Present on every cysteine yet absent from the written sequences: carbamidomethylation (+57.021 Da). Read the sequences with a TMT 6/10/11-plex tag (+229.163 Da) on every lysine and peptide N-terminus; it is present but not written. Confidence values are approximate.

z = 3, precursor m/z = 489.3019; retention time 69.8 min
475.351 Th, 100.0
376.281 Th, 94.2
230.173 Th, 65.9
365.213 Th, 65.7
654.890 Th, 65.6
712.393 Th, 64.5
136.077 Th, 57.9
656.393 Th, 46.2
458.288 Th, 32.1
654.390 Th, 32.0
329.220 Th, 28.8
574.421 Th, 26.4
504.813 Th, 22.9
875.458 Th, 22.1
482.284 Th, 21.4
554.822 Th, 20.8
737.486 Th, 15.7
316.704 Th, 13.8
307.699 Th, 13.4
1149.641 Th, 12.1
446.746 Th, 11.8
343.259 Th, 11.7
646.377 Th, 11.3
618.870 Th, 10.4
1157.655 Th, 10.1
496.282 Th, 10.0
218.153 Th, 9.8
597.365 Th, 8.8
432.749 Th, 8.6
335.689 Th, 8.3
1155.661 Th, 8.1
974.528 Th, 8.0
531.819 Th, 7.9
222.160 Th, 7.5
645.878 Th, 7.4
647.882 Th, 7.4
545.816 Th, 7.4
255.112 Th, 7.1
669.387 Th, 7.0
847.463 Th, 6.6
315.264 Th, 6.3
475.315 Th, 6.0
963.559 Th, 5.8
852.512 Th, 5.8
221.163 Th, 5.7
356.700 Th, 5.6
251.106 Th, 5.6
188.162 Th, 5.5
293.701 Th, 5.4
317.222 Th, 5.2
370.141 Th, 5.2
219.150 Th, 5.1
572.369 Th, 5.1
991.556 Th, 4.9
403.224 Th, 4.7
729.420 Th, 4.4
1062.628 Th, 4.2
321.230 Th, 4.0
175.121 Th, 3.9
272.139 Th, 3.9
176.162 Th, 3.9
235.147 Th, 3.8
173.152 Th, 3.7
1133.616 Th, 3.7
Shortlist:
* LDRDYVVK (firm)
Modifications: only the fixed ones | Error: +9.0 ppm | Intensity explained: 61%
Peak annotations: 475.351: y2, 376.281: y1, 230.173: intact tag, 365.213: b4++, 712.393: b4-NH3, 136.077: imm(Y), 458.288: b2, 574.421: y3, 504.813: y6++, 875.458: b5-NH3, 737.486: y4, 307.699: b3++, 446.746: b5++, 343.259: b1, 496.282: b6++, 597.365: b3-NH3, 974.528: b6-NH3, 545.816: b7++, 315.264: a1, 963.559: a6, 852.512: y5, 356.700: b4-NH3++, 991.556: b6, 729.420: b4, 272.139: internal-DR

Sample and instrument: The sample comes from Desulfitobacterium hafniense DCB-2. Recorded for this sample: strain: DCB-2; material: cells; extract: OFF-Gel peptide fraction; fraction: 07. Digest: trypsin. The mass spectrometer used was Orbitrap Fusion Lumos, with HCD as the fragmentation method.